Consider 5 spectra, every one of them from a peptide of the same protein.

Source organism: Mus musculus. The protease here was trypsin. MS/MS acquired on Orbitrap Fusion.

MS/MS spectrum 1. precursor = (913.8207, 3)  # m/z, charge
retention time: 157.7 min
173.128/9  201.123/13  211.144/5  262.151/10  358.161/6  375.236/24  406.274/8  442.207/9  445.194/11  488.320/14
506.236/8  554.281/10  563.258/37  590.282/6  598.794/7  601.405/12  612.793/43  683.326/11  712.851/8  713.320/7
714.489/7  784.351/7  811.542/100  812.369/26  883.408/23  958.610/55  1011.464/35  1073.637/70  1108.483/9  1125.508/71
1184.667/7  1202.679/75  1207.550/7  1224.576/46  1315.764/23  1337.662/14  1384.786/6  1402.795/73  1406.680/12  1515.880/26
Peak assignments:
  811.54 y7
  1202.68 y10
  1402.80 y12
  1125.51 b10
  1073.64 y9
  958.61 y8
  1224.58 b11
  1011.46 b9
  1515.88 y13
  812.37 b7
  375.24 y3
  883.41 b8
  1315.76 y11
  1337.66 b12
  488.32 y4
  201.12 IS internal
  601.41 y5
  1406.68 b13-18
  445.19 SLED internal
  683.33 b6
  554.28 b5
  262.15 y2
  173.13 IS-28 internal
  1108.48 b10-17
  406.27 y7(2+)
  1207.55 b11-17
  714.49 y6
  1184.67 y10-18
  1384.79 y12-18
  358.16 EDI internal
  211.14 PI internal
Match: VPEDIEEAQNVISLEDFPILILSR [90%] or PVEDIEEAQNVISLEDFPILILSR [10%]

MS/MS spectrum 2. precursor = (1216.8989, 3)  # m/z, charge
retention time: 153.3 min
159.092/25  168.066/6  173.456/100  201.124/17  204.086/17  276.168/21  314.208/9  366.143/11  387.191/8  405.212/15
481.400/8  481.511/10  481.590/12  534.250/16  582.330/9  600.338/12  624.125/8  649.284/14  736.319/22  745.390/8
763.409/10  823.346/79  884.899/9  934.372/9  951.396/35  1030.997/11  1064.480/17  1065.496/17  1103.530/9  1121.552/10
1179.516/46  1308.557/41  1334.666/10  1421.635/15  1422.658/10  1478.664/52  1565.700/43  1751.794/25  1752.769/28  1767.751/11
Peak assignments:
  823.35 y7
  1478.66 y13
  1179.52 y10
  1565.70 y14
  1308.56 y11
  951.40 y8
  1752.77 y15 isotope
  1751.79 y15
  159.09 imm W
  736.32 y6
  276.17 y2
  201.12 b2
  1065.50 y9 isotope
  1064.48 y9
  534.25 y4
  1421.64 y12
  405.21 y3
  649.28 y5
  600.34 b6
  1121.55 b11
  763.41 b7
  1334.67 b13
  1422.66 y12 isotope
  314.21 b3
  1103.53 b11-18
  582.33 b6-18
  934.37 y8-17
  745.39 b7-18
  387.19 SGLE internal
Match: SILSQAYGATENVADYTLWSGLEDLQSSDEETR [99%]

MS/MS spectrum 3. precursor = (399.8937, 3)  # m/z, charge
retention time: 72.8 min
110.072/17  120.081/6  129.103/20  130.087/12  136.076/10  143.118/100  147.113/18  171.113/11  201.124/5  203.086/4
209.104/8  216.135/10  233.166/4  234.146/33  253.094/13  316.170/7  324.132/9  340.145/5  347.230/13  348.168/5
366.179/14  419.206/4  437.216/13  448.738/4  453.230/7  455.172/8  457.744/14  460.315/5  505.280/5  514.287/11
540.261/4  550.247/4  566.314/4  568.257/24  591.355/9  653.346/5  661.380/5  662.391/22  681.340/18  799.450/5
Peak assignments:
  143.12 a2
  234.15 y2
  662.39 y6
  129.10 y1-18
  147.11 y1
  110.07 imm H
  366.18 LDH internal
  457.74 y8(2+)
  253.09 DH internal
  347.23 y3
  437.22 LDHA internal
  130.09 y1-17
  171.11 b2
  514.29 y9(2+)
  216.14 y2-18
  591.36 y5
  324.13 DHA internal
  455.17 DHAM internal
  209.10 HA internal
  453.23 HAMI internal
  316.17 AMI internal
  460.32 y4
  799.45 y7
  505.28 y9-18(2+)
  340.15 HAM internal
  201.12 LS internal
  448.74 y8-18(2+)
  203.09 AM internal
Match: GLLDHAMILSK [99%]

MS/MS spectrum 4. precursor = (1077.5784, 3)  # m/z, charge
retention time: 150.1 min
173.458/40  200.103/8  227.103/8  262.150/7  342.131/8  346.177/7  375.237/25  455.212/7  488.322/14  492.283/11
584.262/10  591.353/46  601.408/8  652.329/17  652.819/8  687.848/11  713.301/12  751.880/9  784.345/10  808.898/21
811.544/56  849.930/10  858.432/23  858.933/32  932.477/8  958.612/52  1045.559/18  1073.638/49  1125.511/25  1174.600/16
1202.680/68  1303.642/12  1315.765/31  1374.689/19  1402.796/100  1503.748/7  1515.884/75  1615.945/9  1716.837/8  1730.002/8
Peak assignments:
  1402.80 y12
  1515.88 y13
  1202.68 y10
  811.54 y7
  958.61 y8
  1073.64 y9
  591.35 b5
  858.93 b15(2+) isotope
  1315.77 y11
  375.24 y3
  858.43 b15(2+)
  808.90 b14(2+)
  1374.69 b12
  1045.56 b9
  652.33 b11(2+)
  1174.60 b10
  488.32 y4
  1303.64 b11
  713.30 PEDIEE internal
  492.28 b4
  687.85 b12(2+)
  584.26 PEDIE internal
  849.93 b15-17(2+)
  751.88 b13(2+)
  342.13 PED internal
  200.10 AQ internal
  601.41 y5
  227.10 PE internal
  932.48 b8
  455.21 PEDI internal
  346.18 b3-18
  262.15 y2
Match: YSIKVPEDIEEAQNVISLEDFPILILSR [99%]

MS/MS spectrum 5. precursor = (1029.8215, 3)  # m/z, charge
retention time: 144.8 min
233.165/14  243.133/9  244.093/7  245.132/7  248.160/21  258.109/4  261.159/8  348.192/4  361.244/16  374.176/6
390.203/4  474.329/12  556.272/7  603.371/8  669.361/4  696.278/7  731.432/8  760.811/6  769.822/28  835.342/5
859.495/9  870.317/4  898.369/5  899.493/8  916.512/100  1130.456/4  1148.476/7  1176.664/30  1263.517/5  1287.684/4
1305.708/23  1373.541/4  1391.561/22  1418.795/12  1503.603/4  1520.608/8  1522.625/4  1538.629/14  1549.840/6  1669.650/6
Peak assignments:
  916.51 y8
  1176.66 y10
  1305.71 y11
  1391.56 b13
  248.16 y2
  361.24 y3
  233.17 a2
  1538.63 b14
  1418.80 y12
  474.33 y4
  859.50 y7
  243.13 LE internal
  261.16 b2
  731.43 y6
  603.37 y5
  1520.61 b14-18
  899.49 y8-17
  1148.48 b11
  245.13 ML internal
  244.09 DQ internal
  374.18 MLE internal
  1669.65 b15
  1549.84 y13
  898.37 b9
  1263.52 b12
  1373.54 b13-18
  258.11 QE internal
  1130.46 b11-18
  390.20 LEF internal
  1287.68 y11-18
  348.19 b3
Match: FLSSSSSSDSYDQFMLEFLGQQELLTK [99%]

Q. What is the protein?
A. Prolactin-7A1 (Prl7a1, O54830).

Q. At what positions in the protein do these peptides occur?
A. GLLDHAMILSK (47-57), FLSSSSSSDSYDQFMLEFLGQQELLTK (83-109), YSIKVPEDIEEAQNVISLEDFPILILSR (117-144), VPEDIEEAQNVISLEDFPILILSR (121-144), SILSQAYGATENVADYTLWSGLEDLQSSDEETR (189-221).

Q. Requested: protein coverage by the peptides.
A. 99 of 266 residues covered (37%).